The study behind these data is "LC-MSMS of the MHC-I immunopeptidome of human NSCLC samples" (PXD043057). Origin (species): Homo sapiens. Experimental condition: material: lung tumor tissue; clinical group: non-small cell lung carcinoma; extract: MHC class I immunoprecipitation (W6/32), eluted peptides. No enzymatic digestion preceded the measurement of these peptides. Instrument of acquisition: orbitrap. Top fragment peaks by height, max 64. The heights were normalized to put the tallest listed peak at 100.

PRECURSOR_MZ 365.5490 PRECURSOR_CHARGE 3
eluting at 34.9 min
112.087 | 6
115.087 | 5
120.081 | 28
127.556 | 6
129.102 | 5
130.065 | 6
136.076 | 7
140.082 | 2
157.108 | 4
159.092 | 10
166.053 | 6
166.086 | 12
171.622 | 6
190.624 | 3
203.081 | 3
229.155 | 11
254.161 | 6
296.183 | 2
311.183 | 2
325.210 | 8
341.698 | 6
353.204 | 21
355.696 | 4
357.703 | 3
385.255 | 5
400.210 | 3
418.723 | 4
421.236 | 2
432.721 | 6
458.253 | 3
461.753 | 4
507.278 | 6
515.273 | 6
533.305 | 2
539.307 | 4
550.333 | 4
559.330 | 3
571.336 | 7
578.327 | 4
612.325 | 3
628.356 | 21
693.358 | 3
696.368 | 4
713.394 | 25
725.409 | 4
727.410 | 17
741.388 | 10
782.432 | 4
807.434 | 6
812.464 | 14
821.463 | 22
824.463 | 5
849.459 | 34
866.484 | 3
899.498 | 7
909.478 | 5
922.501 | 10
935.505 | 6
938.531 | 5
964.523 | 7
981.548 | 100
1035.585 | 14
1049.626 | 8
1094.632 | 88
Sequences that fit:
  RRGPGWRPL (very strong, 99%)
PTMs: none; Chemical formula: C49H79N19O10; Bonds covered: 7 of 8; From protein: Cathepsin Z (CTSZ, Q9UBR2); Protein positions: 3-11
Marked peaks:
229.16,y2
385.26,y3
571.34,y4
628.36,y5
725.41,y6
782.43,y7
938.53,y8
157.11,b2 2+
355.70,b6 2+
866.48,b7
296.18,b2-NH3
353.20,b3-NH3
507.28,b5-NH3
693.36,b6-NH3
849.46,b7-NH3
1094.63,precursor
311.18,internal-RGP
400.21,internal-GWR
112.09,immonium R-NH3
159.09,immonium W